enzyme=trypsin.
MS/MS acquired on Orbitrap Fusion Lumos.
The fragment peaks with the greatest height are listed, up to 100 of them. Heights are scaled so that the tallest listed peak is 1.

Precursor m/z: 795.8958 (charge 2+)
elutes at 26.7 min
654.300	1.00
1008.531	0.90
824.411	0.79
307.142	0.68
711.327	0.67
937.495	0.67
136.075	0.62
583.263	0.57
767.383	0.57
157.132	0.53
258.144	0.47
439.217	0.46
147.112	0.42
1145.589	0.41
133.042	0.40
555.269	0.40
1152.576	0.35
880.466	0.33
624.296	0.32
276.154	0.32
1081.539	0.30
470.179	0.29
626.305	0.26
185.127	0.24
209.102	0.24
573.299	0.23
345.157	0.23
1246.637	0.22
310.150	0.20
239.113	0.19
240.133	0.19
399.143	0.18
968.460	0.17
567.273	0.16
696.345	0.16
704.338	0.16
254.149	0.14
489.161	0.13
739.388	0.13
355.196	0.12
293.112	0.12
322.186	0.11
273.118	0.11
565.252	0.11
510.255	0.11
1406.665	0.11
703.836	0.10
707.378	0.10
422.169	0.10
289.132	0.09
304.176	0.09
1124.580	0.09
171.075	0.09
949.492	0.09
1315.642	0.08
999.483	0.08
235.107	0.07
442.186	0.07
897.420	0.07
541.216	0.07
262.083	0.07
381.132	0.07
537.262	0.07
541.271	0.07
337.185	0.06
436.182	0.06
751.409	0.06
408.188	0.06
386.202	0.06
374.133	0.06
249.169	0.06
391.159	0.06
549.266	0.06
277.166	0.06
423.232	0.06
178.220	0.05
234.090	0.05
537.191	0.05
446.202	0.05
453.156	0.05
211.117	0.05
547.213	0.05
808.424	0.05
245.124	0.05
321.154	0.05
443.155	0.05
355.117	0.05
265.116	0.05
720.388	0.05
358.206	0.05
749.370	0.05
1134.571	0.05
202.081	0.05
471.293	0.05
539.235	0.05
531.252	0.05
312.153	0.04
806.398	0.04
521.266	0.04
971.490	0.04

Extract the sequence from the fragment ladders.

Precursor record: m/z 795.8958 | charge 2+ | neutral mass 1589.777 Da.

y ions, from the C-terminus, starting at water plus a proton (19.018):
y1 147.112: +128.094 = K
y2 276.154: +129.042 = E
y3 439.217: +163.063 = Y
y4 510.255: +71.038 = A
y5 567.273: +57.018 = G
y6 624.296: +57.023 = G
y7 711.327: +87.031 = S
y8 824.411: +113.084 = L/I
y9 937.495: +113.084 = L/I
y10 1008.531: +71.036 = A
y11 1145.589: +137.058 = H
y12 1246.637: +101.048 = T
y13 1406.665: +160.028 = C(+57.02)
Delta mass, final y ion to intact peptide (MH+): 184.12 = a gap that fits A + L/I (order open)

The b series goes from the N-terminus, and its starting value is a proton (1.007):
b2 185.127: +184.120 = a gap that fits A + L/I (order open)
b3 345.157: +160.030 = C(+57.02)
b4 446.202: +101.045 = T
b5 583.263: +137.061 = H
b6 654.300: +71.037 = A
b7 767.383: +113.083 = L/I
b8 880.466: +113.083 = L/I
b? 1081.539: +201.073 = a gap that fits N + S (order open)
b? 1152.576: +71.037 = A
b? 1315.642: +163.066 = Y
Last b ion to MH+ minus water: 257.13 = a gap that fits A + W, or E + K, or R + T (order open)

Together the steps give <184.120>C[Carbamidomethyl]THALLSGGAYEK, with each open stretch written as its mass. Read L as L or I.

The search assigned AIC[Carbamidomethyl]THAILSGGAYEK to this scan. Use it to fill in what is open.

184.120: AI, 184.121 by calculation
Calculated mass 1589.787 Da; observed 1589.777 Da.

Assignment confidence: firm, 99%
Assigned peaks: y1 = 147.112, y2 = 276.154, y3 = 439.217, y4 = 510.255, y5 = 567.273, y6 = 624.296, y7 = 711.327, y8 = 824.411, y9 = 937.495, y10 = 1008.531, y11 = 1145.589, y11(2+) = 573.299, y12 = 1246.637, y13 = 1406.665, y13(2+) = 703.836, b2 = 185.127, b3 = 345.157, b4 = 446.202, b5 = 583.263, b6 = 654.300, b7 = 767.383, b8 = 880.466, b11 = 1081.539, b11(2+) = 541.271, b12 = 1152.576, b13 = 1315.642, y2-H2O = 258.144, y5-H2O = 549.266, y8-H2O = 806.398, b5-H2O = 565.252, b7-H2O = 749.370, b9-H2O = 949.492, b12-H2O = 1134.571, a2 = 157.132, a5 = 555.269, a6 = 626.305, a7 = 739.388, a12 = 1124.580, SGG internal = 202.081, HA internal = 209.102, TH-CO internal = 211.117, C[Carbamidomethyl]T-CO internal = 234.090, AY internal = 235.107, TH internal = 239.113, C[Carbamidomethyl]T internal = 262.083, YE-CO internal = 265.116, SGGA internal = 273.118, YE internal = 293.112, THA internal = 310.150, HAI internal = 322.186, C[Carbamidomethyl]TH-H2O internal = 381.132, C[Carbamidomethyl]TH internal = 399.143, THAI internal = 423.232, C[Carbamidomethyl]THA internal = 470.179, Imm-C(cam) = 133.042, Imm-Y = 136.075, y13(2+) isotope = 704.338